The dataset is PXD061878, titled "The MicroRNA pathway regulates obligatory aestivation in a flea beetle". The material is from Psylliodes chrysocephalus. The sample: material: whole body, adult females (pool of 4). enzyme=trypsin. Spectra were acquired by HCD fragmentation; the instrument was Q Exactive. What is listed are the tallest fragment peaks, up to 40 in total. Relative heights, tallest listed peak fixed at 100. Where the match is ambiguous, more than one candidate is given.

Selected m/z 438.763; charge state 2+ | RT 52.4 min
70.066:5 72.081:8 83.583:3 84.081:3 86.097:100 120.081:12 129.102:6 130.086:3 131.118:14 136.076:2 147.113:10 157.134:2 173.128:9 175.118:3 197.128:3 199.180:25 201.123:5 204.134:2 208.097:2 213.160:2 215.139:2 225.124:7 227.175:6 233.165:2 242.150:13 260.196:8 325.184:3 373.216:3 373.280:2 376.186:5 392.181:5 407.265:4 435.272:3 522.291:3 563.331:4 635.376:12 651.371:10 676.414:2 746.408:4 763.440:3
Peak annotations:
  147.11 y1
  260.20 y2
  373.28 y3
  635.38 y5
  763.44 y6
  242.15 b2
  129.10 y1-H2O
  130.09 y1-NH3
  746.41 y6-NH3
  373.22 y6-H2O++
  225.12 b2-NH3
  199.18 int(LI-CO)
  227.18 int(LI)
  376.19 int(DFL)
  84.08 K-NH3 immonium
  86.10 L/I immonium
  120.08 F immonium
Sequence: LQDFLIK [98%]
Mods: none | Molecular formula: C42H69N9O11 | Theoretical neutral mass: 875.5117 Da | Intensity explained: 69% | Protein match: Uncharacterized protein (PSYICH_LOCUS2865, A0A9P0G882) | Protein positions: 385-391 | Species: Psylliodes chrysocephalus | Observed mass: 875.511 Da | Order not fixed by the main ion series: D3-F4